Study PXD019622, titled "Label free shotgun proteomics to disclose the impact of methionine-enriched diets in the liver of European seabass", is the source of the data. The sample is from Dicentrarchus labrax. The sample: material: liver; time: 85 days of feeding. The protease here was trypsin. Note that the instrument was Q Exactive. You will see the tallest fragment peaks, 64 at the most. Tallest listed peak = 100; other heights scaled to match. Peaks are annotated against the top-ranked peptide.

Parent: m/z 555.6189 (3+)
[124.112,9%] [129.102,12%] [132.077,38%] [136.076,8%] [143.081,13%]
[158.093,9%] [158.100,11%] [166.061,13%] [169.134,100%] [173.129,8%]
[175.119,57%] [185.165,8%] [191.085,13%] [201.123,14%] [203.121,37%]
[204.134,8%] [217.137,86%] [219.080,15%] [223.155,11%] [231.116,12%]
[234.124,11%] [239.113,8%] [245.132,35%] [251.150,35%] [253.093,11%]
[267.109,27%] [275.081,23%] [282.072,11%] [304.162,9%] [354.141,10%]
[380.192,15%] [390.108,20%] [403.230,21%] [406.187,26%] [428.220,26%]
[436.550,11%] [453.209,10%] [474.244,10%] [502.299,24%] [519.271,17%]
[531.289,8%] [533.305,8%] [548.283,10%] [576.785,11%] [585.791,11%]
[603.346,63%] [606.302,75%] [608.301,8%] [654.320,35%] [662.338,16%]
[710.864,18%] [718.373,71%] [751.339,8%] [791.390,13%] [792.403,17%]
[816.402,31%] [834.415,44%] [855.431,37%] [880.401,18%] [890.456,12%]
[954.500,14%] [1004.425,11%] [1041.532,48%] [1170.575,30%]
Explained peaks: [(175.119, "y1 +R"), (304.162, "y2 +E"), (403.230, "y3 +V"), (502.299, "y4 +V"), (603.346, "y5 +T"), (718.373, "y6 +D"), (855.431, "y7 +H"), (428.220, "y7^2+"), (954.500, "y8 +V"), (1041.532, "y9 +S"), (1170.575, "y10 +E"), (585.791, "y10^2+"), (654.320, "y11^2+ +H"), (436.550, "y11^3+"), (710.864, "y12^2+ +L"), (245.132, "b2 +LM"), (474.244, "b8^2+"), (158.093, "y1-17"), (576.785, "y10-18^2+"), (606.302, "b5-18"), (792.403, "b7-18"), (217.137, "a2"), (173.129, "internal-TV-28"), (201.123, "internal-TV"), (223.155, "internal-LH-28"), (239.113, "internal-HE-28"), (251.150, "internal-LH"), (253.093, "internal-HD"), (267.109, "internal-HE"), (354.141, "internal-HES"), (380.192, "internal-LHE"), (453.209, "internal-HESV")]
Candidate: LMLHESVHDTVVER (99%)
PTMs: none; Formula: C71H117N21O23S; Calculated monoisotopic mass: 1663.8352 Da; Intensity explained: 59%; Cleavages seen: 12 of 13; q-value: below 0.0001; Protein match: Alpha-aminoadipic semialdehyde dehydrogenase (aldh7a1, A0A8P4GDB5); Residues: 339-352; Organism: Dicentrarchus labrax; Stretches of unproven order: L1-M2